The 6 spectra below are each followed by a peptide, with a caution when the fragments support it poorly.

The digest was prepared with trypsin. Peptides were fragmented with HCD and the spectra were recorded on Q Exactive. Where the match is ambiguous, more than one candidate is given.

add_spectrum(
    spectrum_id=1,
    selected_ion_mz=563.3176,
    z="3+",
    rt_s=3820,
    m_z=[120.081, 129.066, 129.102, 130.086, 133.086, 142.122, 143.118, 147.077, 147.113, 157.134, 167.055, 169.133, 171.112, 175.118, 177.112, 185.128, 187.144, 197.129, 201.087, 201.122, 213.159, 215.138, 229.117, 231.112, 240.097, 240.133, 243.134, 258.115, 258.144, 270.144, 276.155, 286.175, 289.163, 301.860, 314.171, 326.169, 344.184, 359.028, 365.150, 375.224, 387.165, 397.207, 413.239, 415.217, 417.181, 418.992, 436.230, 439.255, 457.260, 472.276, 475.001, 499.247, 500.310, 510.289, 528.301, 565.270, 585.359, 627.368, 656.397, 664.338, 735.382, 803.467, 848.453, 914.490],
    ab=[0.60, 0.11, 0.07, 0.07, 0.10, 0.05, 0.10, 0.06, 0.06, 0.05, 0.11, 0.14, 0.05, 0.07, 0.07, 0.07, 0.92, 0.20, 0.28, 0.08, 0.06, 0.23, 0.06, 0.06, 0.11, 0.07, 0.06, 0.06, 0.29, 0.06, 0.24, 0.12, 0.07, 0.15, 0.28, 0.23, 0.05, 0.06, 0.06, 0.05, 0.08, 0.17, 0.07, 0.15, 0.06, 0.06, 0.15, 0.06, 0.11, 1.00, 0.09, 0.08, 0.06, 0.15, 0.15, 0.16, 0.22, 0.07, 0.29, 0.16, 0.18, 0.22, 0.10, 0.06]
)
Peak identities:
mz,ion
120.081,immonium F
129.102,y1-H2O
130.086,y1-NH3
147.113,y1
157.134,IA-CO internal
185.128,IA internal
187.144,a2
197.129,b2-H2O
201.087,AE internal
201.122,VE-CO internal
213.159,LV internal
215.138,b2
229.117,VE internal
243.134,EL internal
258.144,y2-H2O
276.155,y2
286.175,b3
314.171,IAE internal
326.169,PVE internal
375.224,y3
397.207,b4-H2O
413.239,AELV internal
415.217,b4
439.255,LPVE internal
457.260,y8-H2O^2
472.276,y4
500.310,a5
510.289,b5-H2O
528.301,b5
585.359,y5
627.368,b6
656.397,y6
803.467,y7
914.490,y8-NH3
Assignment: TIAELVEQFALPVEK isolated at M+1 (0.99)

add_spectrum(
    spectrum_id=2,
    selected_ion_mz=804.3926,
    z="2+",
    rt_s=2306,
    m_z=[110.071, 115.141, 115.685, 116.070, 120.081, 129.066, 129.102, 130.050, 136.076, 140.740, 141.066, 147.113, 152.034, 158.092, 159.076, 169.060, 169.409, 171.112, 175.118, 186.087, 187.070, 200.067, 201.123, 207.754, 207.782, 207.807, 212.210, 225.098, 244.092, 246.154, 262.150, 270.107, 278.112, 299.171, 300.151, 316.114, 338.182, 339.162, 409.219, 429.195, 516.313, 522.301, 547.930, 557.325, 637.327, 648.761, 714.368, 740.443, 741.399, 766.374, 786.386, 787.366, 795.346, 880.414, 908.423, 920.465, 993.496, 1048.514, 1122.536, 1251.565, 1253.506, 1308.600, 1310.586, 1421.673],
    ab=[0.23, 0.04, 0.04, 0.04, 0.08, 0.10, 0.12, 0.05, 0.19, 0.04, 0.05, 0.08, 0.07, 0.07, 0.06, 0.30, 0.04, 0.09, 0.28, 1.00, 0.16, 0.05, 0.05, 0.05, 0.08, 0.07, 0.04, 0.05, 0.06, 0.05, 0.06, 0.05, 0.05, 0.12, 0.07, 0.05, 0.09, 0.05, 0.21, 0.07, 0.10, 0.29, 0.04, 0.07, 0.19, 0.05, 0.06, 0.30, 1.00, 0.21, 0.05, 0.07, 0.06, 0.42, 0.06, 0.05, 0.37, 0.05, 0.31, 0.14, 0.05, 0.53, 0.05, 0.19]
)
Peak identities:
mz,ion
136.076,immonium Y
158.092,a2
159.076,GE-CO internal
169.060,b2-NH3
171.112,LG internal
175.118,y1
186.087,b2
187.070,GE internal
244.092,NE internal
299.171,b3
316.114,GEE internal
338.182,y2
339.162,b4-NH3
409.219,y3
429.195,LGEE internal
522.301,y4
637.327,y5
766.374,y6
880.414,y7
993.496,y8
1122.536,y9
1308.600,y11
1421.673,y12
Assignment: GQLGEELNEDIAYR isolated at M+1 (0.99)

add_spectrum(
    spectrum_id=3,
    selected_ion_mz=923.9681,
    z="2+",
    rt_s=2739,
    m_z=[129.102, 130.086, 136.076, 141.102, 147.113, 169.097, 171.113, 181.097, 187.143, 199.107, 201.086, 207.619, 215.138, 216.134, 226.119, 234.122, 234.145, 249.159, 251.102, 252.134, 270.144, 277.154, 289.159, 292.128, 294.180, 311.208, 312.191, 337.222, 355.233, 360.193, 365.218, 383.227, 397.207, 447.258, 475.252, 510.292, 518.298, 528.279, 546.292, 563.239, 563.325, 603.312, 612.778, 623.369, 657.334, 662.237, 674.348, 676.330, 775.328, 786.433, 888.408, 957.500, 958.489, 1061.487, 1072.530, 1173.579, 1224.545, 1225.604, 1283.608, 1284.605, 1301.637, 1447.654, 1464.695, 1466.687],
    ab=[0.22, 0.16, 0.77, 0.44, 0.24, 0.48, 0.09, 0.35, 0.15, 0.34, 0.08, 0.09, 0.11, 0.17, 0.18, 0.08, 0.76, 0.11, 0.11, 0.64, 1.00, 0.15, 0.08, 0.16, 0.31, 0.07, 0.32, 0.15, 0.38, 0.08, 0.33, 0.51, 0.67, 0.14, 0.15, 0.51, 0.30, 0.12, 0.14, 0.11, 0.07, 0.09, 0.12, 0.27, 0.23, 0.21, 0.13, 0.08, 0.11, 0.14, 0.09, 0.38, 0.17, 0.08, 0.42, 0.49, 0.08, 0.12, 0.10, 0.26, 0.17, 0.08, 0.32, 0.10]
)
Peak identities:
mz,ion
129.102,y1-H2O
130.086,y1-NH3
136.076,immonium Y
141.102,a2
147.113,y1
169.097,b2
171.113,PT-CO internal
181.097,PT-H2O internal
187.143,TL-CO internal
199.107,PT internal
215.138,TL internal
216.134,y2-H2O
234.145,y2
249.159,LY-CO internal
251.102,YS internal
252.134,b3-H2O
270.144,b3
277.154,LY internal
292.128,YQ internal
294.180,PTL-H2O internal
312.191,PTL internal
355.233,a4
365.218,b4-H2O
383.227,b4
397.207,y3
475.252,PTLY internal
510.292,y4
518.298,a5
528.279,b5-H2O
546.292,b5
603.312,PTLYQ internal
623.369,y5
674.348,b6
786.433,y6
957.500,y8
1061.487,b10
1072.530,y9
1173.579,y10
1224.545,b11
1284.605,y11-NH3
1301.637,y11
1464.695,y12
Assignment: APTLYQTN[+0.9840]GNYLLYSK (0.95); APTLYQTNGN[+0.9840]YLLYSK (0.05)
Positional isomers that this scan does not fully resolve.

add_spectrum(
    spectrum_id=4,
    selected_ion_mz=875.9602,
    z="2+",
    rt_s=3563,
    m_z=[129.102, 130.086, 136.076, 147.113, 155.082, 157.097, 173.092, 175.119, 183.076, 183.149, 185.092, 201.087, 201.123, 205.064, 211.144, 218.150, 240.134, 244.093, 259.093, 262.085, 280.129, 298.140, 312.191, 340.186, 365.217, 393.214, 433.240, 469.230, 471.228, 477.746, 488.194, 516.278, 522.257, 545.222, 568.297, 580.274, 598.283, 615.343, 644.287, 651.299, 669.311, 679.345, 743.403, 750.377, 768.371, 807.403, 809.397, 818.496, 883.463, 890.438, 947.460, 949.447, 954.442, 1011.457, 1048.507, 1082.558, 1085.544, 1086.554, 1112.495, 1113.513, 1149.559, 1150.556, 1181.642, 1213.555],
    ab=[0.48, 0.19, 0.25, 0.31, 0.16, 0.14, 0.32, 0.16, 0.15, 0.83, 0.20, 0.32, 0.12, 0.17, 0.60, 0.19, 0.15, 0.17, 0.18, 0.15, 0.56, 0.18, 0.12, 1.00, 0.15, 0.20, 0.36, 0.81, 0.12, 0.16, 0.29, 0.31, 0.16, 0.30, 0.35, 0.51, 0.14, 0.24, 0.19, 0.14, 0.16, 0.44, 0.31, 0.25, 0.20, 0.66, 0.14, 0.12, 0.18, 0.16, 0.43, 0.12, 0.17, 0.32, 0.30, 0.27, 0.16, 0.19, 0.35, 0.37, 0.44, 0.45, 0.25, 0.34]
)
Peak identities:
mz,ion
129.102,a2
136.076,immonium Y
157.097,b2
175.119,y1
471.228,b5
1082.558,y9
1181.642,y10
Assignment: VGAN[+0.9840]QVVGVNLFDVYR (0.45); VGANQ[+0.9840]VVGVNLFDVYR (0.05)
Positional isomers that this scan does not fully resolve.

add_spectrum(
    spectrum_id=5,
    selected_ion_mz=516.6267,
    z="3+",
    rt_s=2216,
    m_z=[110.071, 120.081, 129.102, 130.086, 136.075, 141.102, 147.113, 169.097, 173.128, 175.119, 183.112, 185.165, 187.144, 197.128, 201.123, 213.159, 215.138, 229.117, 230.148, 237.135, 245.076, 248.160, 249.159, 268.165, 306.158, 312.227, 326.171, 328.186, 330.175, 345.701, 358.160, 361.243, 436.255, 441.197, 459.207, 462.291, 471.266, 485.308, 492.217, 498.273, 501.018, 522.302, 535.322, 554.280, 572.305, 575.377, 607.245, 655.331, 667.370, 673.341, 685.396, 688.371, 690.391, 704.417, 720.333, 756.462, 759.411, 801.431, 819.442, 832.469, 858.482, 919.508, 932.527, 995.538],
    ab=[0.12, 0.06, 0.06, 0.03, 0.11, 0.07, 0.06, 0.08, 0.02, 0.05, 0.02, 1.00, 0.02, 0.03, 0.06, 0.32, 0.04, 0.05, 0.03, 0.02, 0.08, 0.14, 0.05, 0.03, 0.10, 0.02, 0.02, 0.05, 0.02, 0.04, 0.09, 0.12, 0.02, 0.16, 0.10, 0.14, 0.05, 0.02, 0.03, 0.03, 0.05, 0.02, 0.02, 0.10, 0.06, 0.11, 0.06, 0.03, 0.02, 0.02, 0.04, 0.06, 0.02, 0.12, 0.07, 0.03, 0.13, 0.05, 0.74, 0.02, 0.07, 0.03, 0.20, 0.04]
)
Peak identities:
mz,ion
110.071,immonium H
141.102,a2
169.097,b2
175.119,y1
268.165,b3
345.701,b7^2
436.255,b5-H2O
498.273,y9^2
535.322,b6-H2O
688.371,y6
690.391,b7
759.411,y7
858.482,y8
995.538,y9
Assignment: PAVVSVHVAGTQVQR (0.90)

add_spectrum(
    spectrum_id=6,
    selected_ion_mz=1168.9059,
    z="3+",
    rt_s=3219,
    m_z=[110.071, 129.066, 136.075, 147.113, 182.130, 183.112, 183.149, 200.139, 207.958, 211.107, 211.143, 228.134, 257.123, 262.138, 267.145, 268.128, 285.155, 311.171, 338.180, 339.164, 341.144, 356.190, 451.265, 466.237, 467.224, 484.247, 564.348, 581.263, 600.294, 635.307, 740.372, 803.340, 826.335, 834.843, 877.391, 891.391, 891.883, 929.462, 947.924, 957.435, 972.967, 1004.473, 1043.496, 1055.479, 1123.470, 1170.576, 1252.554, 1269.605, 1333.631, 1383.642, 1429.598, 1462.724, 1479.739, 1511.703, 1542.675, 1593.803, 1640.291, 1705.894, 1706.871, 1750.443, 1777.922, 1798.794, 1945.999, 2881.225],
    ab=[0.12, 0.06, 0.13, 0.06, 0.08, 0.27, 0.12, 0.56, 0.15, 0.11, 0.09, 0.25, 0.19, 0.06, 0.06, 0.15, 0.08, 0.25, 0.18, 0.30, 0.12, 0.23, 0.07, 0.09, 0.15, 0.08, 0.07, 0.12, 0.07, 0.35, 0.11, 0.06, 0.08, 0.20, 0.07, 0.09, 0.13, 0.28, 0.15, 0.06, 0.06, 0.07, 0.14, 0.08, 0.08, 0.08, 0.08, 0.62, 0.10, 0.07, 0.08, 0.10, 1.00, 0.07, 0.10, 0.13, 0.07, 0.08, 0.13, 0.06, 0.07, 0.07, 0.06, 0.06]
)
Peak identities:
mz,ion
110.071,immonium H
129.066,GA internal
147.113,y1
183.149,IP-CO internal
200.139,a2
211.107,b2-NH3
211.143,IP internal
228.134,b2
257.123,QQ internal
262.138,y2
267.145,b3-H2O
268.128,b3-NH3
285.155,b3
338.180,b4-H2O
339.164,b4-NH3
341.144,PEN internal
356.190,b4
451.265,ISHI internal
466.237,b5-H2O
467.224,b5-NH3
484.247,b5
581.263,b6-NH3
600.294,y5-NH3
635.307,y11^2
740.372,y13^2
834.843,b16-NH3^2
891.391,b17-NH3^2
929.462,y8
947.924,b18-NH3^2
1004.473,b19-NH3^2
1043.496,y9
1252.554,y11-NH3
1269.605,y11
1462.724,y13-NH3
1479.739,y13
1705.894,y15
1798.794,b17
Assignment: QVGAQNGSDTEM[+15.9949]NISHILIPLPENPSQQQVDK isolated at M+1 (0.60); QVGAQN[+0.9840]GSDTEM[+15.9949]NISHILIPLPENPSQQQVDK (0.20); QVGAQNGSDTEM[+15.9949]N[+0.9840]ISHILIPLPENPSQQQVDK (0.10)
Either deamidation, or the instrument picked a heavier isotope.